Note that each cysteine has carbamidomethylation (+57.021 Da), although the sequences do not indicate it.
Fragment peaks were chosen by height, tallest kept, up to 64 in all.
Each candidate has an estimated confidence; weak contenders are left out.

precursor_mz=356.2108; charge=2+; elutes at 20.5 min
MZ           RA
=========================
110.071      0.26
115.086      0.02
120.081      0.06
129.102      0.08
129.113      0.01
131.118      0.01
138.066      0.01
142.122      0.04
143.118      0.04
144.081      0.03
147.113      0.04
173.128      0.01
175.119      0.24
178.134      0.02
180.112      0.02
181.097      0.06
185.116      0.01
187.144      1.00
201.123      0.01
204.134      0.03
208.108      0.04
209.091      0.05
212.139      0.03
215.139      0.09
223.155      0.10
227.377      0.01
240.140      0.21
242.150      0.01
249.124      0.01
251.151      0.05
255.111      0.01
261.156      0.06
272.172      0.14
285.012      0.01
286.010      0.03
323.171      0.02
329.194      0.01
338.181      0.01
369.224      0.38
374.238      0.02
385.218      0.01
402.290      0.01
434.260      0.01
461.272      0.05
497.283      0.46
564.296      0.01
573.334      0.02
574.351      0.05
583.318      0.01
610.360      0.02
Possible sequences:
1. HISIGGK	99%
PTMs: none
Elemental formula: C31H54N10O9
Theoretical neutral mass: 710.4075 Da
Source protein: Hepatocyte growth factor receptor (MET, P08581)
Location: 689-695
Taxon: Homo sapiens
Precursor neutral mass: 710.407 Da
Stretches of unproven order: none
Fragment ions: 110.071 -> imm. H | 129.102 -> y(1)-18 | 147.113 -> y(1) | 204.134 -> y(2) | 223.155 -> a(2) | 251.151 -> b(2) | 261.156 -> y(3) | 338.181 -> b(3) | 374.238 -> y(4) | 461.272 -> y(5) | 574.351 -> y(6)

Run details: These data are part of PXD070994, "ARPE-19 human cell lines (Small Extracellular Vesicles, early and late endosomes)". Organism: Homo sapiens. Sample conditions: strain: ARPE-19; material: late endosomes; genotype: wild type. Protein digestion was performed with trypsin. The experiment used Q Exactive HF as its mass spectrometer.